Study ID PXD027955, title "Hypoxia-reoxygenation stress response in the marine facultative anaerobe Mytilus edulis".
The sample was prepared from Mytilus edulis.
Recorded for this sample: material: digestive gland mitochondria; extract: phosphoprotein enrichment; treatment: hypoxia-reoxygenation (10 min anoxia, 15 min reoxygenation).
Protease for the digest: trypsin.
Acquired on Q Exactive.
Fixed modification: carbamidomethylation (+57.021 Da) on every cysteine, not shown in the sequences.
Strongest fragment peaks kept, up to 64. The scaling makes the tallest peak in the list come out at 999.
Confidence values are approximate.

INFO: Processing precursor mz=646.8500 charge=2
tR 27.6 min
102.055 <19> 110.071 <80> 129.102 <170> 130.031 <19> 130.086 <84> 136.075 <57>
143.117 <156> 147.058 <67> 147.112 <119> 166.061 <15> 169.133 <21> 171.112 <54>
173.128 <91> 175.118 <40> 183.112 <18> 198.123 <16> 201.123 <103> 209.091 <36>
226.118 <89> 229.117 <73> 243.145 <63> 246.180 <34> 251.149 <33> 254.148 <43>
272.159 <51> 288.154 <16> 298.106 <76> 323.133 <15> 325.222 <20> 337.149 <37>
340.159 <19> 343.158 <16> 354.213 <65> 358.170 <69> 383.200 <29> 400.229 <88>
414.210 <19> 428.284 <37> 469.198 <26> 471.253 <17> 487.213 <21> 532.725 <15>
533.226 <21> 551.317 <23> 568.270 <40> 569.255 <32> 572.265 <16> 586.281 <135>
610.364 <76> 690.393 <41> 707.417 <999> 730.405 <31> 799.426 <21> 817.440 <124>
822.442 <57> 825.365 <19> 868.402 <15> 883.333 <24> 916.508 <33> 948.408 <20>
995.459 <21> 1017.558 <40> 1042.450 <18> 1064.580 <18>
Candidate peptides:
  VENKDPPLPQR, probability 99%
Monoisotopic mass: 1291.6884 Da
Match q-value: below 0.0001
Protein match: AFG3 (MEDL_41286, A0A8S3T435)
Position in protein: 77-87
Species: Mytilus edulis
Neutral mass: 1291.685 Da
Stretches of unproven order: V1-E2, P7-L8, P9-Q10
Assigned peaks: immonium E (102.055), y1 (175.118), int(PQ-CO) (198.123), a2 (201.123), int(PQ) (226.118), b2 (229.117), int(NK) (243.145), b3 (343.158), y6++ (354.213), int(NKD) (358.170), y3-NH3 (383.200), y3 (400.229), b4 (471.253), int(ENKD) (487.213), b5-H2O (568.270), b5-NH3 (569.255), b5 (586.281), y5 (610.364), y6-NH3 (690.393), y6 (707.417), y7 (822.442), y9 (1064.580)